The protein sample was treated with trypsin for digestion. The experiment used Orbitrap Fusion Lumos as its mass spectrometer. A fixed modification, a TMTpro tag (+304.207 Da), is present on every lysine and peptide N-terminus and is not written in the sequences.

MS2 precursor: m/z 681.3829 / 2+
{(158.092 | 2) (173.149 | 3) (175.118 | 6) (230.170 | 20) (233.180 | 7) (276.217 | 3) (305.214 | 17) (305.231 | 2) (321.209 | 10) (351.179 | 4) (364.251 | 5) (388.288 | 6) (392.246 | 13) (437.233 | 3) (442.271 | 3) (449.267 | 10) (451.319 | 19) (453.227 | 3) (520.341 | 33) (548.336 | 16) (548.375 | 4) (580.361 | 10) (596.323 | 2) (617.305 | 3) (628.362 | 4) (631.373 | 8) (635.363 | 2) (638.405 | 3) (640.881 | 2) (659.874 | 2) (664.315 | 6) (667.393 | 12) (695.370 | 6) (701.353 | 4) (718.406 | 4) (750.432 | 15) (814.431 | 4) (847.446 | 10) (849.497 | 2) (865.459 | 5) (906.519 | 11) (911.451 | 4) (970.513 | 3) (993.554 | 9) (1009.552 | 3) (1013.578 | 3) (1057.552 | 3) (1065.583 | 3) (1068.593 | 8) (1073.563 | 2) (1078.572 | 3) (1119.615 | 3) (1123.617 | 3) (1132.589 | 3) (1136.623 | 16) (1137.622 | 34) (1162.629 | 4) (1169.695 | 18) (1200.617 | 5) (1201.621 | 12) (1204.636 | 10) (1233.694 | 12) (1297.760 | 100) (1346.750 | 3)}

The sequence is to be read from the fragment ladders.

The neutral mass calculated from the precursor m/z 681.3829 and charge 2+ is 1360.751 Da.

Beginning at water plus a proton (19.018), read the y ions from the C-terminus:
y1 451.319: +432.301 = K(+304.21)
y2 580.361: +129.042 = E
y3 667.393: +87.032 = S
y4 814.431: +147.038 = M(+15.99)
y(n) 970.513: +156.082 = a gap that may be R, or G + V (this step gives no order)
From the last y ion to the whole peptide (MH+): 391.25 = S with the terminal +304.21

b ions: N-terminus first, starting mass one proton (1.007):
b1 392.246: +391.239 = S with the terminal +304.21
b2 449.267: +57.021 = G
b3 548.336: +99.069 = V
b4 695.370: +147.034 = M(+15.99)
b6 911.451: +216.081 = a gap that may be C + L/I, or D + T, or E + S (this step gives no order)
From the final b ion to the full peptide (MH+, water subtracted): 432.30 = K(+304.21)

SGVM(ox)SEK matches; calculated mass 1360.752 Da.

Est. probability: 0.99
Peaks accounted for:
305.214,whole tag
364.251,a1
392.246,b1
449.267,b2
451.319,y1
520.341,a3
548.336,b3
580.361,y2
631.373,b4-CH4SO
667.393,y3
695.370,b4
718.406,b5-CH4SO
750.432,y4-CH4SO
814.431,y4
847.446,b6-CH4SO
849.497,y5-CH4SO
906.519,y6-CH4SO
911.451,b6
970.513,y6